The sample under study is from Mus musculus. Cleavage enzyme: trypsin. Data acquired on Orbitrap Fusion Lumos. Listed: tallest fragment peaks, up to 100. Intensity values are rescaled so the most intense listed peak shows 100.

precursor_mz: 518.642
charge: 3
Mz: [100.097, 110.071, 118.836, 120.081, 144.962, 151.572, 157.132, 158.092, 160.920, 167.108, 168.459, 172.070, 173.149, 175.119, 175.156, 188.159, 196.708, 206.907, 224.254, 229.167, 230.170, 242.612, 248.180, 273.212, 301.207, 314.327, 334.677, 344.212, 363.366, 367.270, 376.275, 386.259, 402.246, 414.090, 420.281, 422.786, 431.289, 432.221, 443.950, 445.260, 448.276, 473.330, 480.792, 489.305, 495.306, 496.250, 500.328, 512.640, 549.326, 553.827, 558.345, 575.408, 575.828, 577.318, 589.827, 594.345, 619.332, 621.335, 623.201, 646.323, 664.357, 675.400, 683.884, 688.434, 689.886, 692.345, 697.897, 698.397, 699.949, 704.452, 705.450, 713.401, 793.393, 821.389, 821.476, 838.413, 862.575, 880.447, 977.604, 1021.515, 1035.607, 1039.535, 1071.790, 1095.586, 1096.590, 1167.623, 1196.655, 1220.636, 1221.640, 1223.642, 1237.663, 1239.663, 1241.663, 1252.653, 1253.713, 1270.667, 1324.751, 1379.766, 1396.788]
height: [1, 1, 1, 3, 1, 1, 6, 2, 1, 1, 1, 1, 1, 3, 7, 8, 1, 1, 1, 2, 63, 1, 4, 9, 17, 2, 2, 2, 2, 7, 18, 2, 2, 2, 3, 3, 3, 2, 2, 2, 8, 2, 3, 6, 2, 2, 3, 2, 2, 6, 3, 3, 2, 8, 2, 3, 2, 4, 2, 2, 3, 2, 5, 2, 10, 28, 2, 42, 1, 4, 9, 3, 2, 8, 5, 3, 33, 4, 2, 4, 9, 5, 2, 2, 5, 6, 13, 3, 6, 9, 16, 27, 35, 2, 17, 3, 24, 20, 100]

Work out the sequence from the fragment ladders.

The 3+ precursor ion, m/z 518.642, has neutral mass 1552.904 Da.

Stepping through the y ions from the C-terminus, beginning from water plus a proton (19.018):
y1 376.275: +357.257 = K(+229.16)
y3 862.575: +486.300 = a gap that may be E + K(+229.16) (this step gives no order)
y4 977.604: +115.029 = D
y6 1253.713: +276.109 = a gap that may be E + F (this step gives no order)
From the last y ion up to MH+: 300.20 = A with the terminal +229.16

b ladder (N-terminus first), start = proton (1.007):
b1 301.207: +300.200 = A with the terminal +229.16
b2 448.276: +147.069 = F
b3 577.318: +129.042 = E
b4 692.345: +115.027 = D
b5 821.389: +129.044 = E
End of the b ladder to MH+ - H2O: 714.51 = perhaps K(+229.16) + K(+229.16)

Between the cleavages of b 821.389 and y 376.275, by the precursor mass: 357.25 = K(+229.16)

The matched peptide reads (tmt)-AFEDEK(tmt)K(tmt) and has a calculated mass of 1552.907 Da.

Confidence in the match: 99%
Annotation:
m/z 376.275: y1
m/z 367.270: y2++
m/z 862.575: y3
m/z 977.604: y4
m/z 489.305: y4++
m/z 553.827: y5++
m/z 1253.713: y6
m/z 301.207: b1
m/z 448.276: b2
m/z 577.318: b3
m/z 692.345: b4
m/z 821.389: b5
m/z 589.827: b6++
m/z 422.786: y3-H2O++
m/z 480.792: y4-NH3++
m/z 273.212: a1
m/z 420.281: a2
m/z 549.326: a3
m/z 793.393: a5
m/z 512.640: precursor-H2O+++
m/z 120.081: F immonium
m/z 230.170: tag ion